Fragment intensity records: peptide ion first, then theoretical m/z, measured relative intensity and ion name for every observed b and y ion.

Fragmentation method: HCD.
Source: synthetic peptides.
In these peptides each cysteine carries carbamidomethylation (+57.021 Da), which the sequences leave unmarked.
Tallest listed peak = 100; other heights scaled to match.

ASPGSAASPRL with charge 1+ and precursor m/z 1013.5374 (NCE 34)
256.129  11 "b3" / 313.151  52 "b4" / 385.256  97 "y3" / 400.183  19 "b5" / 471.220  100 "b6"
472.288  36 "y4" / 542.257  36 "b7" / 543.325  14 "y5" / 614.362  18 "y6" / 629.289  60 "b8"
855.468  60 "y9" / 882.443  99 "b10"

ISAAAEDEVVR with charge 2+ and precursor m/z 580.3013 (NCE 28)
175.119  19 "y1" / 201.123  85 "b2" / 272.160  39 "b3" / 274.187  12 "y2" / 343.198  26 "b4"
373.256  11 "y3" / 373.688  2 "y6^2" / 409.206  12 "y7^2" / 414.235  7 "b5" / 444.725  12 "y8^2"
480.243  12 "y9^2" / 502.298  19 "y4" / 523.759  6 "y10^2" / 543.277  2 "b6" / 617.325  37 "y5"
658.304  1 "b7" / 746.368  62 "y6" / 787.347  1 "b8" / 817.405  100 "y7" / 886.415  1 "b9"
888.442  66 "y8" / 959.479  81 "y9" / 985.484  1 "b10" / 1046.511  69 "y10"

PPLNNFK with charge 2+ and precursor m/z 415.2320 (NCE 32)
147.113  19 "y1" / 195.113  2 "b2" / 294.181  10 "y2" / 308.197  4 "b3" / 366.706  48 "y6^2"
408.224  14 "y3" / 522.267  36 "y4" / 536.283  19 "b5" / 635.351  38 "y5" / 683.351  4 "b6"
732.404  100 "y6"